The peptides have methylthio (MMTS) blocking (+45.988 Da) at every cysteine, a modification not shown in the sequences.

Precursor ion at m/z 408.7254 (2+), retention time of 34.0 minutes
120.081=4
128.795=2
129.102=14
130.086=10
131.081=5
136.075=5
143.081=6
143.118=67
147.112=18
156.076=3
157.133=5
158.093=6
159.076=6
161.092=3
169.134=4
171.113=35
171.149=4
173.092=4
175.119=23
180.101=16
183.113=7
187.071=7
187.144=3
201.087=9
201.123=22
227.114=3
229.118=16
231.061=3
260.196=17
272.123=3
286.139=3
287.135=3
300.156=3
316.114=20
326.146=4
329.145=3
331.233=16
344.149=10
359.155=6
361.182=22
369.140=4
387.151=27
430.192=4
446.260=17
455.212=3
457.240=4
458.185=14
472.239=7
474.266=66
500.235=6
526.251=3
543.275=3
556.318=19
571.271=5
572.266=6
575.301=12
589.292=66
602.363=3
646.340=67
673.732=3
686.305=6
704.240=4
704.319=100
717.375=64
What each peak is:
147.11,y1 +K
260.20,y2 +L
331.23,y3 +A
446.26,y4 +D
575.30,y5 +E
646.34,y6 +A
717.38,y7 +A
171.11,b2 +VA
129.10,y1-18
130.09,y1-17
143.12,a2
272.12,internal AAE
300.16,internal DAL
316.11,internal AED
387.15,internal AAED
Hits:
  VAAEDALK (0.99)
PTMs: none; Molecular formula: C35H61N9O13; Calculated monoisotopic mass: 815.4389 Da; Share of listed intensity explained: 42%; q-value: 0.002; Order not shown by the fragments: none
Further peaks fit a co-eluting peptide: IDDLGER (2+, m/z 409.21): y1 175.12, b2 229.12, y3 361.18, y4 474.27, y5 589.29, y6 704.32

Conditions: The sample was sourced from Marchantia polymorpha. Protease for the digest: trypsin. The peptide ions were fragmented by HCD; the mass spectrometer was Orbitrap Exploris 480.